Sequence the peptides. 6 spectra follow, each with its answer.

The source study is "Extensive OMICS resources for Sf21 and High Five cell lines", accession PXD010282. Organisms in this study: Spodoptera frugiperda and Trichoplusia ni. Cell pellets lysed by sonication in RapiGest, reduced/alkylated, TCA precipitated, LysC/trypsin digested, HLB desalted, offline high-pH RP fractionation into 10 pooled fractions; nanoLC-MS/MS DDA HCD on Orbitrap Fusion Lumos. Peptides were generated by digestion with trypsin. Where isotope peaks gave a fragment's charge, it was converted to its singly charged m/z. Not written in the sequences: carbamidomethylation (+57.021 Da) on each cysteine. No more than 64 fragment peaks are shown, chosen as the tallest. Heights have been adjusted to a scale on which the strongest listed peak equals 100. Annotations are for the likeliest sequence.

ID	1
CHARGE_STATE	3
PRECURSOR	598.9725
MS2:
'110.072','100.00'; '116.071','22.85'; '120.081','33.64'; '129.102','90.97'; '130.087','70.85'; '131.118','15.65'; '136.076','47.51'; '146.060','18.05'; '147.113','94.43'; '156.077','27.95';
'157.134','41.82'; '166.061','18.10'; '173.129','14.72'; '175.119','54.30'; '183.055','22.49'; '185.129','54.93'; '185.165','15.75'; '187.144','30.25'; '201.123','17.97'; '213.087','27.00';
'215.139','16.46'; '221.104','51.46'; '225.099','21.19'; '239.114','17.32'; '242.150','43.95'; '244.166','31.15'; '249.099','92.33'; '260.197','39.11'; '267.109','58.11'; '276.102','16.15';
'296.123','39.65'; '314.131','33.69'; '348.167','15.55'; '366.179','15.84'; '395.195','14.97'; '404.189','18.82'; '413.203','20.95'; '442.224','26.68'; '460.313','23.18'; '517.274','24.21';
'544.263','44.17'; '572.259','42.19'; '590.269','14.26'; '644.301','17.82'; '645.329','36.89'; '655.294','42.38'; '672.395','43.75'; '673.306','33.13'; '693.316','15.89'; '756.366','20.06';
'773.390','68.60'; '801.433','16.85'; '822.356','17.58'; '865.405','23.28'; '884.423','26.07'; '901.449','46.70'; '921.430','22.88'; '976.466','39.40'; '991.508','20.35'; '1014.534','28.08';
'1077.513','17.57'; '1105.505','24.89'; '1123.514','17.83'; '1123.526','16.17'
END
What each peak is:
- 147.113: y1
- 260.197: y2
- 460.313: y4
- 672.395: y6
- 801.433: y7
- 991.508: y8
- 267.109: b2
- 366.179: b3
- 590.269: b5
- 1123.514: b9
- 129.102: y1-H2O
- 130.087: y1-NH3
- 249.099: b2-H2O
- 348.167: b3-H2O
- 572.259: b5-H2O
- 673.306: b6-H2O
- 976.466: b8-H2O
- 1105.505: b9-H2O
- 239.114: a2
- 413.203: internal PDTV
- 110.072: immonium H
Match: EHVSHTLW[+3.9949]EPDTVIK (0.90)
Calculated mass: 1793.8948 Da | Residues the ladder does not order: E1-H2, S4-H5, T6-L7, P10-D11, T12-V13

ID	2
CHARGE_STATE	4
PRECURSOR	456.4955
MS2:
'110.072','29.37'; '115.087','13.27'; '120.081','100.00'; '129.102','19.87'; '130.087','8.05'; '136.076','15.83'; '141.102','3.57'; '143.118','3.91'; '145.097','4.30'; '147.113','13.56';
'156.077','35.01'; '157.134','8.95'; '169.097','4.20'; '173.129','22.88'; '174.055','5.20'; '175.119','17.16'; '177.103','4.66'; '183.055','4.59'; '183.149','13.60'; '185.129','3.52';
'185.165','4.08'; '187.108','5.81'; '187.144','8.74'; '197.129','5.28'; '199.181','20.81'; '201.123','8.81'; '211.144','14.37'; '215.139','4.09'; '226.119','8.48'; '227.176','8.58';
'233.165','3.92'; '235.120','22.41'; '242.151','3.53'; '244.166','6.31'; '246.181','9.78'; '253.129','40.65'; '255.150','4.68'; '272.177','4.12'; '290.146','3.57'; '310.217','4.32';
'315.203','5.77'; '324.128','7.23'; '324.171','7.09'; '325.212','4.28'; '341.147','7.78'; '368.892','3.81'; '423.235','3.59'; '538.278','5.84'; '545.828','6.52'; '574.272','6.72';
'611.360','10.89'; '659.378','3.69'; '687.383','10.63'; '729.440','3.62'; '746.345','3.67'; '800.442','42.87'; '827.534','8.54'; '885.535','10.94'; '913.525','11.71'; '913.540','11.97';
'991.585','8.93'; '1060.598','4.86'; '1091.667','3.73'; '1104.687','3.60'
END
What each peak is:
- 156.077: y1
- 253.129: y2
- 423.235: y4
- 227.176: b2
- 800.442: b7
- 913.525: b8
- 1060.598: b9
- 235.120: y2-H2O
- 746.345: y7-NH3
- 199.181: a2
- 885.535: a8
- 141.102: internal AP-CO
- 169.097: internal AP
- 226.119: internal PQ
- 324.128: internal HAD
- 341.147: internal PQD
- 110.072: immonium H
- 120.081: immonium F
Match: IILHHADIFPQDVAPH (0.99)
Calculated mass: 1821.9526 Da | Residues the ladder does not order: L3-D7, P10-D12, V13-A14

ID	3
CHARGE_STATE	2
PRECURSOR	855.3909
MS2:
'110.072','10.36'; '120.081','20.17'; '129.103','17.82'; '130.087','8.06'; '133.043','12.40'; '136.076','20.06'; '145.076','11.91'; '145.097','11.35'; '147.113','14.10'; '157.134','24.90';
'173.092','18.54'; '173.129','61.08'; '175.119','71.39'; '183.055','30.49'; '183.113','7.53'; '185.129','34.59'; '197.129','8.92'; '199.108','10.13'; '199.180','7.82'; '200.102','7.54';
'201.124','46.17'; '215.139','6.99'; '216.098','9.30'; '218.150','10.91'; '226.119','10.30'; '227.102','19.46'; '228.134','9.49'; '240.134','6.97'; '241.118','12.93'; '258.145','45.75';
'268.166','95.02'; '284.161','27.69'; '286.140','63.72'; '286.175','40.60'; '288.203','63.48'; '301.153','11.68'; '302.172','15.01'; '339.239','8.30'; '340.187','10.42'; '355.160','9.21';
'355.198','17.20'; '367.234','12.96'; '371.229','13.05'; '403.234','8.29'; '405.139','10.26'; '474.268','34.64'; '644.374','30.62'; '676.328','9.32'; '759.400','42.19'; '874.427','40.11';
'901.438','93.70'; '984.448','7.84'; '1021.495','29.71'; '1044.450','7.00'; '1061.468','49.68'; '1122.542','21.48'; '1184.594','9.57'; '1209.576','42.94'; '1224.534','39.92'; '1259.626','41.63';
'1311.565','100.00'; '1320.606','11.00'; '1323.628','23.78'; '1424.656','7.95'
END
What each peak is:
- 175.119: y1
- 403.234: y3
- 474.268: y4
- 676.328: y6
- 901.438: y8
- 1061.468: y9
- 1224.534: y10
- 1311.565: y11
- 1424.656: y12
- 286.140: b3
- 1044.450: y9-NH3
- 258.145: a3
- 371.229: internal GLIS
- 133.043: immonium C(cam)
- 136.076: immonium Y
Match: N[+0.9840]GLISYCPQSDAIDR (0.95)
Calculated mass: 1708.7727 Da | Residues the ladder does not order: N1-L3, P8-Q9, S10-D11, I13-D14

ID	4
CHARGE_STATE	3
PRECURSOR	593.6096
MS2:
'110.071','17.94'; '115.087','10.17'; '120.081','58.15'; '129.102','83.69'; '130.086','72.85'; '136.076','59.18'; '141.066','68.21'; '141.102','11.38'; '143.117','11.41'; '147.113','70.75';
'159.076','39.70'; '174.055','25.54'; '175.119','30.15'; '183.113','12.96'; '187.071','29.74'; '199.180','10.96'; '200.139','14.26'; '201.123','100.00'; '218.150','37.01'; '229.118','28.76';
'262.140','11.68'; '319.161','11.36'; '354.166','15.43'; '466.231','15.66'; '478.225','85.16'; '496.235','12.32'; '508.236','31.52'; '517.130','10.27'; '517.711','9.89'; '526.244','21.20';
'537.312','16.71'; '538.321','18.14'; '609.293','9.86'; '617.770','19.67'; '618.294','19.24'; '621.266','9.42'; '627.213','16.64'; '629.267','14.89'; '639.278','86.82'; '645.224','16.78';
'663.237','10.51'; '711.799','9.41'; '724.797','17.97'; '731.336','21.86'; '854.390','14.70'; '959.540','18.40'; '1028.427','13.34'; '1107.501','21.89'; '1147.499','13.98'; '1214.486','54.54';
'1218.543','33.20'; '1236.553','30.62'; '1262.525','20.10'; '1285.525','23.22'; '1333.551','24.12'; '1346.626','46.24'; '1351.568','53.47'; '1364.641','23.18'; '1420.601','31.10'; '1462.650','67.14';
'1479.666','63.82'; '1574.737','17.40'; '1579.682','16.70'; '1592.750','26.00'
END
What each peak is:
- 147.113: y1
- 218.150: y2
- 1364.641: y12
- 1479.666: y13
- 1592.750: y14
- 854.390: y15(2+)
- 187.071: b2
- 1214.486: b11
- 1285.525: b12
- 129.102: y1-H2O
- 130.086: y1-NH3
- 200.139: y2-H2O
- 201.123: y2-NH3
- 609.293: y11-H2O(2+)
- 1346.626: y12-H2O
- 1462.650: y13-NH3
- 731.336: y13-H2O(2+)
- 1574.737: y14-H2O
- 159.076: a2
- 229.118: internal DI
- 136.076: immonium Y
Match: ADIDEAYGIVEAYLAK + a calcium ion in place of two protons (+37.947 Da) (site open) (0.90)

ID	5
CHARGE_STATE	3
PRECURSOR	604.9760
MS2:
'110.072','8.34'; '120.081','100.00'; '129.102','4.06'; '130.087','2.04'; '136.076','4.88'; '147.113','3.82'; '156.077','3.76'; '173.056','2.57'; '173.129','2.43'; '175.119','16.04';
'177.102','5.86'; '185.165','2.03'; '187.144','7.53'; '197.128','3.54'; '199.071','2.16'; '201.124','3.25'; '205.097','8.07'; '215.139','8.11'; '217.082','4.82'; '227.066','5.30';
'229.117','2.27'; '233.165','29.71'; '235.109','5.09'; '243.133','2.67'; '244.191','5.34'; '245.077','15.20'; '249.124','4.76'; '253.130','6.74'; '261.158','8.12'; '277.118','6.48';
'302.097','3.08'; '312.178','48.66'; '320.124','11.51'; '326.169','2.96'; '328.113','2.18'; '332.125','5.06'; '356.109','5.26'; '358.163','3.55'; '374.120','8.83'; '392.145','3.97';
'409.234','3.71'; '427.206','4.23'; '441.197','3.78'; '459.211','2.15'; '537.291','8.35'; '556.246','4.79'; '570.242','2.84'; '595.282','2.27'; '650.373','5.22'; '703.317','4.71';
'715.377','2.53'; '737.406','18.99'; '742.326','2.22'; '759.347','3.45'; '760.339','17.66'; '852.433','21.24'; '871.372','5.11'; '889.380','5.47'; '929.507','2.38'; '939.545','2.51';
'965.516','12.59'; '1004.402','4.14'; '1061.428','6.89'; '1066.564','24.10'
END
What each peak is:
- 156.077: y1
- 253.130: y2
- 409.234: y3
- 537.291: y4
- 650.373: y5
- 737.406: y6
- 852.433: y7
- 965.516: y8
- 1066.564: y9
- 261.158: b2
- 233.165: a2
- 173.129: internal SL-CO
- 187.144: internal IT-CO
- 197.128: internal IT-H2O
- 201.124: internal SL
- 215.139: internal IT
- 217.082: internal ED-CO
- 227.066: internal ED-H2O
- 229.117: internal LD
- 243.133: internal EI
- 245.077: internal ED
- 249.124: internal FE-CO
- 277.118: internal FE
- 356.109: internal EDE-H2O
- 358.163: internal DEI
- 374.120: internal EDE
- 392.145: internal FED
- 459.211: internal DEIT
- 110.072: immonium H
- 120.081: immonium F
Match: LFEDEITLDSLQRPH (0.99)
Calculated mass: 1811.9054 Da | Residues the ladder does not order: L1-F2, E3-I6

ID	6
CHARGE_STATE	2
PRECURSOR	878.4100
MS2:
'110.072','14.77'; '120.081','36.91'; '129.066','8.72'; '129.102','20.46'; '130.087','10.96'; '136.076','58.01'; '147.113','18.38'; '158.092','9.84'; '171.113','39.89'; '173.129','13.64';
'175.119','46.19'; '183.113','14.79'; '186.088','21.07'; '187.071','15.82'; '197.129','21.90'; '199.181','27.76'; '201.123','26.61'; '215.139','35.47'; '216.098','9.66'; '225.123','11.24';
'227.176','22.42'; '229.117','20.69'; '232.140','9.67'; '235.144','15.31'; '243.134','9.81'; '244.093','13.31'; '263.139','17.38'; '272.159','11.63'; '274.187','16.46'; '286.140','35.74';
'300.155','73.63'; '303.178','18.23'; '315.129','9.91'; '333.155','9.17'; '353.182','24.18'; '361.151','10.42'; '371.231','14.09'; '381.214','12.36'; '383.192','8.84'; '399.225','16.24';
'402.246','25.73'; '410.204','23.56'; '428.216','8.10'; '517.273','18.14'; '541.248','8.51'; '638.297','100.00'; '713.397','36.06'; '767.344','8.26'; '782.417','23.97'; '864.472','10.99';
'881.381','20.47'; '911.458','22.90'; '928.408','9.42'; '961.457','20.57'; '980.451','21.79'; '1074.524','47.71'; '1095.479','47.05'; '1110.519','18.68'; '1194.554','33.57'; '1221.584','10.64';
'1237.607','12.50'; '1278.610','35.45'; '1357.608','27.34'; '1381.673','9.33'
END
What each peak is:
- 147.113: y1
- 381.214: y3
- 541.248: y4
- 638.297: y5
- 767.344: y6
- 881.381: y7
- 980.451: y8
- 1095.479: y9
- 1194.554: y10
- 1357.608: y11
- 171.113: b2
- 300.155: b3
- 399.225: b4
- 129.102: y1-H2O
- 130.087: y1-NH3
- 272.159: a3
- 371.231: a4
- 286.140: internal GEV
- 428.216: internal VDVN
- 120.081: immonium F
- 136.076: immonium Y
Match: LGEVYVDVNEPCSFK (0.90)
Calculated mass: 1754.8185 Da | Residues the ladder does not order: L1-G2, S13-F14